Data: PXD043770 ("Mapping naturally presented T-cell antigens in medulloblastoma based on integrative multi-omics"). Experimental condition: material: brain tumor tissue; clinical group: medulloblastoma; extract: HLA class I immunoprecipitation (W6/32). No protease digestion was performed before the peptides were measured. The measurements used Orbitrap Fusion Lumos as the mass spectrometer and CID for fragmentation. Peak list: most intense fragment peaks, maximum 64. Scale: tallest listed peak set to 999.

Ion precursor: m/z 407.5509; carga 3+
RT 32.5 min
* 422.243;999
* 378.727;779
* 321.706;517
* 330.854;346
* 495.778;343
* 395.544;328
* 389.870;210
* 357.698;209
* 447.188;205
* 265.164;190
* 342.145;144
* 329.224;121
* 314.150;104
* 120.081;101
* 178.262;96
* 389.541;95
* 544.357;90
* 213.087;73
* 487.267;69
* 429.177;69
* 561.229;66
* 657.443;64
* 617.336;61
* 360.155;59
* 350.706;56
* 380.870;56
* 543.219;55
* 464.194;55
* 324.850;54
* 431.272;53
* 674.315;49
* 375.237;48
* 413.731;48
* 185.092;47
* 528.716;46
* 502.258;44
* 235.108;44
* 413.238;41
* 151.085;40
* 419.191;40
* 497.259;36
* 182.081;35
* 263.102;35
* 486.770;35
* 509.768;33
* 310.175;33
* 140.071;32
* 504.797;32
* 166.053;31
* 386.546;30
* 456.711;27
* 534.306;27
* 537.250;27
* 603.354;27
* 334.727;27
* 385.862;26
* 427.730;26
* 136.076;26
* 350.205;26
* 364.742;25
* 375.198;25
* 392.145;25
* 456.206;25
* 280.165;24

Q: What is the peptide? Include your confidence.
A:
  ETFSNLPRTR: 99%

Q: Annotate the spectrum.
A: y7++ = 422.24, y6++ = 378.73, y5++ = 321.71, y8+++ = 330.85, y8++ = 495.78, b4-H2O = 447.19, y4++ = 265.16, imm(F) = 120.08, b2-H2O = 213.09, y8-NH3++ = 487.27, b5-H2O = 561.23, b3-H2O = 360.16, b6-H2O = 674.32, y7-NH3++ = 413.73, int. FS = 235.11, y7-H2O++ = 413.24, y8-H2O++ = 486.77